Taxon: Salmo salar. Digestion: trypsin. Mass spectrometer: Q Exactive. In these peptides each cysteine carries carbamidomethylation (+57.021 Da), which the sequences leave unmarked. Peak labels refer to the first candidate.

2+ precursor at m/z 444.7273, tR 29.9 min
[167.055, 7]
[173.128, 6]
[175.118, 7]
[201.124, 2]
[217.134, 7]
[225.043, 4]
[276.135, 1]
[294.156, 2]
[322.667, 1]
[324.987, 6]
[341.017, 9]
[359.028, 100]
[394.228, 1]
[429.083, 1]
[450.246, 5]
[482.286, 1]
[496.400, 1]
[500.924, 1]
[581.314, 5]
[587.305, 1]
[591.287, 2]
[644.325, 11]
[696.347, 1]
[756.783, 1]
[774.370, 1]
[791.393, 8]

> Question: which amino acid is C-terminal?
Arginine [R].

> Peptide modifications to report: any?
None.

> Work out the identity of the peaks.
175.12 [y1 +R], 450.25 [y3 +FQ], 587.31 [y4 +H], 294.16 [y4(2+)], 644.33 [y5 +G], 322.67 [y5(2+)], 791.39 [y6 +F], 774.37 [y6-17], 217.13 [a2]

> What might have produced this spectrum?
PFGHFQR
Probability: 0.99
Alternative assignments: none

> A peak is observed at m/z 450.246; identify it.
Ion: y3. m/z: 450.246. Corresponds to the last 3 residues (FQR), charge 1+.

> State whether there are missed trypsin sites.
None were missed.